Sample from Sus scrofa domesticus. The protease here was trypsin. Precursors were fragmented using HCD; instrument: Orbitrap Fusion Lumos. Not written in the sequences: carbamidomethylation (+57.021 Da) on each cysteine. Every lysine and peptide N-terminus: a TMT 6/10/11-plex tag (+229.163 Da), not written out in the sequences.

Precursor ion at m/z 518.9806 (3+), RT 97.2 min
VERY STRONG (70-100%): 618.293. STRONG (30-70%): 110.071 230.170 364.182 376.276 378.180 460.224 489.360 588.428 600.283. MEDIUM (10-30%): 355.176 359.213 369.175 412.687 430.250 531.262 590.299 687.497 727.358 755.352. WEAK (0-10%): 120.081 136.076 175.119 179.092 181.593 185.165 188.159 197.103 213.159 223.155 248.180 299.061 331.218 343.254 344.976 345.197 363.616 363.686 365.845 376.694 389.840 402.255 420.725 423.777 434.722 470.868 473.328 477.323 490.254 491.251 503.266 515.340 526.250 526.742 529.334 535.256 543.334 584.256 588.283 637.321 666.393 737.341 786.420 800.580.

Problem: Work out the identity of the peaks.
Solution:
m/z 110.07: imm(H)
m/z 185.17: int(LV-CO)
m/z 213.16: int(LV)
m/z 230.17: tag ion
m/z 345.20: b1
m/z 369.18: b5-H2O++
m/z 376.28: y1
m/z 378.18: b5++
m/z 434.72: b6++
m/z 460.22: b2
m/z 489.36: y2
m/z 503.27: a3
m/z 531.26: b3
m/z 588.43: y3
m/z 590.30: a4
m/z 600.28: b4-H2O
m/z 618.29: b4
m/z 687.50: y4
m/z 727.36: a5
m/z 737.34: b5-H2O
m/z 755.35: b5
m/z 800.58: y5

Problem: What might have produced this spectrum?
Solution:
* DDASHLVVLK (99%)